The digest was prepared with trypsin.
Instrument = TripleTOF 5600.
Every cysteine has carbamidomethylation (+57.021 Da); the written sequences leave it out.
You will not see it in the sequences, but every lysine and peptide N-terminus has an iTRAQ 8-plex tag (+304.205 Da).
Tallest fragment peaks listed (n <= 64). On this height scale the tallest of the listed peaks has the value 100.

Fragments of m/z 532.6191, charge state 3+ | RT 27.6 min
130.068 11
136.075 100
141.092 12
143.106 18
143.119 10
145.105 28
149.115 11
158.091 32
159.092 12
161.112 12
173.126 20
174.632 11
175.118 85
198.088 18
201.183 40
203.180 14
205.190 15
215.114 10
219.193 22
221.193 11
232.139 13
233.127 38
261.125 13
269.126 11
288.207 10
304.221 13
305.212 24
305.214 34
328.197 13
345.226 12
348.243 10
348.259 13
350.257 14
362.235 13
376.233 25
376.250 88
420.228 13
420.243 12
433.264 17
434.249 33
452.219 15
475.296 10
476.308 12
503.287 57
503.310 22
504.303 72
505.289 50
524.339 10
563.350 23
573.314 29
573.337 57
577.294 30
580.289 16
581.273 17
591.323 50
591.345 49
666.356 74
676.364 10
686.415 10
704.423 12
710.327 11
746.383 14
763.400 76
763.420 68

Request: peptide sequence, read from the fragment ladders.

Converting the precursor at m/z 532.6191 (3+) to neutral mass gives 1594.835 Da.

Beginning at water plus a proton (19.018), read the y ions from the C-terminus:
y1 175.118: +156.100 = R
y2 288.207: +113.089 = L/I
y3 345.226: +57.019 = G
y5 503.287: +158.061 = maybe A + S, or G + T; order not shown
y6 666.356: +163.069 = Y
y7 763.400: +97.044 = P
MH+ - last y ion: 832.44 = residues left unassigned

b ions in order from the N-terminus, measured from a proton (1.007):
b1 376.250: +375.243 = A with the terminal +304.21
b2 504.303: +128.053 = Q
b3 591.345: +87.042 = S
b4 704.423: +113.078 = L/I

Joining the ladders at b 704.423 and y 763.400: 129.03 = E

So far the sequence reads AQSLEPY[158.061]GLR, with masses in place of the unread parts. L = Leu or Ile.

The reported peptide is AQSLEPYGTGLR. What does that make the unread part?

158.061 = GT (calculated 158.069)
Total: 1594.862 Da calculated, 1594.835 Da from the precursor.

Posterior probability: 99%
Assigned peaks: imm. Y 136.075; y1-NH3 158.091; y1 175.118; int. PY-CO 233.127; int. PY 261.125; y2 288.207; whole tag 305.212; y3-NH3 328.197; y3 345.226; a1 348.259; b1 376.250; a2 476.308; y5 503.287; b2 504.303; a3 563.350; b3-H2O 573.337; b3 591.345; y6 666.356; b4-H2O 686.415; b4 704.423; y7-NH3 746.383; y7 763.400